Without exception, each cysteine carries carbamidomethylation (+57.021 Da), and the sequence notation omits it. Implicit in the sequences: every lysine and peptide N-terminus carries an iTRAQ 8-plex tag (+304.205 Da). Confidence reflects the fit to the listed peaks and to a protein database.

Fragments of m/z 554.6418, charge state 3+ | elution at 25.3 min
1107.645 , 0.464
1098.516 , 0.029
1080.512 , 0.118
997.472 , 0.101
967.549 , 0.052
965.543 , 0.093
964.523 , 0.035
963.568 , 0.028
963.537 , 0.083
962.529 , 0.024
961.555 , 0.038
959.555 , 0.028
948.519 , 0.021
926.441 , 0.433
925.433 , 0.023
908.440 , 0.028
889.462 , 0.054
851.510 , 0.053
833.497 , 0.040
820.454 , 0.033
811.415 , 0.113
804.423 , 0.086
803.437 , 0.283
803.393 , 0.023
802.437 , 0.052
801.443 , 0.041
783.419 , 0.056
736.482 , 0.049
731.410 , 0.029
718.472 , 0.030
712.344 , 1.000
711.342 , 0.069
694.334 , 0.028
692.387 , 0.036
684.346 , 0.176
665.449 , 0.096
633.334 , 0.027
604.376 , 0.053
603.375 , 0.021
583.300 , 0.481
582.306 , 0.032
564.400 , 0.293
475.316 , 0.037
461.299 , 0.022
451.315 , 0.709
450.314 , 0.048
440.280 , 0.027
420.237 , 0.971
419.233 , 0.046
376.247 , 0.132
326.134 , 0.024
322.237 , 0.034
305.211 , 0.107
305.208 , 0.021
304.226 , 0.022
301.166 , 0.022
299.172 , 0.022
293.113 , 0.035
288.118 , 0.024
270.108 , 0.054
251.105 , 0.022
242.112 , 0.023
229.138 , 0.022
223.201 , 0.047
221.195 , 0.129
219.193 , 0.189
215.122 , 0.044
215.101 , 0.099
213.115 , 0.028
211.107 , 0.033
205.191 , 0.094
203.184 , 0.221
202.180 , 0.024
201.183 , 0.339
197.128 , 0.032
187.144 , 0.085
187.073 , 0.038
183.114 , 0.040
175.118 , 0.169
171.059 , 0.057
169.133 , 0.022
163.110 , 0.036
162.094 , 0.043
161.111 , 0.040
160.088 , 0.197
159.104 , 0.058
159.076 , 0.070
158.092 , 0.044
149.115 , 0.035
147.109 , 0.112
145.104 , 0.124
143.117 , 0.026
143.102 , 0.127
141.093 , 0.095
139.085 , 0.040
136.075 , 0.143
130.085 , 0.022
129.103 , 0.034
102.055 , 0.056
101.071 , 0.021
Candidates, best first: {"DYEVDATLK": "99%"}
Theoretical neutral mass: 1660.9133 Da
Share of listed intensity explained: 51%
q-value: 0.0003
From protein: Collagen alpha-2(I) chain (Col1a2, Q01149)
Precursor neutral mass: 1660.904 Da
Fragment matches: 102.055 imm. E | 136.075 imm. Y | 215.101 int VD | 270.108 int DAT-18 | 288.118 int DAT | 293.113 int YE | 305.211 whole tag | 420.237 b1 | 451.315 y1 | 564.400 y2 | 583.300 b2 | 665.449 y3 | 684.346 a3 | 694.334 b3-18 | 712.344 b3 | 718.472 y4-18 | 736.482 y4 | 783.419 a4 | 811.415 b4 | 833.497 y5-18 | 851.510 y5 | 926.441 b5 | 997.472 b6 | 1080.512 b7-18 | 1098.516 b7

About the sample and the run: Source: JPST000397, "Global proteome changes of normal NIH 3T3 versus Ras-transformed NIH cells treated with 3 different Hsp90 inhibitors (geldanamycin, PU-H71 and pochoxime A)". Species of origin: Mus musculus. Recorded for this sample: material: cultured fibroblast cells; time: 24 h treatment; medium: DMEM with 10% fetal bovine serum; mixed in run: normal NIH-3T3 and Ras-transformed NIH-3T3 cells treated with vehicle (DMSO), geldanamycin, PU-H71 or pochoxime A. Enzymatic digestion was performed using trypsin. These spectra were measured on TripleTOF 5600.